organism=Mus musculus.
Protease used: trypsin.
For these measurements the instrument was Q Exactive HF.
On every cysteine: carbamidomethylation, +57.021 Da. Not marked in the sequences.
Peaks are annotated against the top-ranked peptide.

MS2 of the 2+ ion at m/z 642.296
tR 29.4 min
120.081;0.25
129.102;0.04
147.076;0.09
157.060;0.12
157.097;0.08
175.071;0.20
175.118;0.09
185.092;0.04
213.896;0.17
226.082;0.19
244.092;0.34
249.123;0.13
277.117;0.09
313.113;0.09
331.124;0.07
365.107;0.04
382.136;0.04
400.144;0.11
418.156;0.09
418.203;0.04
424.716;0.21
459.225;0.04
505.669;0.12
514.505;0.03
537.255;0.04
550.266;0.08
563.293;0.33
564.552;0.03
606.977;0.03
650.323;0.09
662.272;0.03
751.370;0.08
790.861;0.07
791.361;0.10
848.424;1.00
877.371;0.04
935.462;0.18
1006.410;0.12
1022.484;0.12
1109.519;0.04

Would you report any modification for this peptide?
The answer is no.

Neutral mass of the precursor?
With 1.00728 as the proton mass, (m/z − 1.00728) × 2 = 1282.577 Da.

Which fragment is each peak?
y1 at 175.118, y5 at 563.293, y6 at 650.323, y7 at 751.370, y8 at 848.424, y8++ at 424.716, y9 at 935.462, y10 at 1022.484, y11 at 1109.519, b2 at 175.071, y9-H2O++ at 459.225, b2-H2O at 157.060, b3-H2O at 244.092, b4-H2O at 331.124, b5-H2O at 418.156, a2 at 147.076, internal SP-CO at 157.097, internal SP at 185.092, Imm-F at 120.081

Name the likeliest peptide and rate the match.
1. SSSSSPTSPGSFR (prob. 0.99)

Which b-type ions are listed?
b2.

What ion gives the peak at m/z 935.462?
You are looking at y9 at m/z 935.462, which corresponds to the last 9 residues (SPTSPGSFR), charge 1+.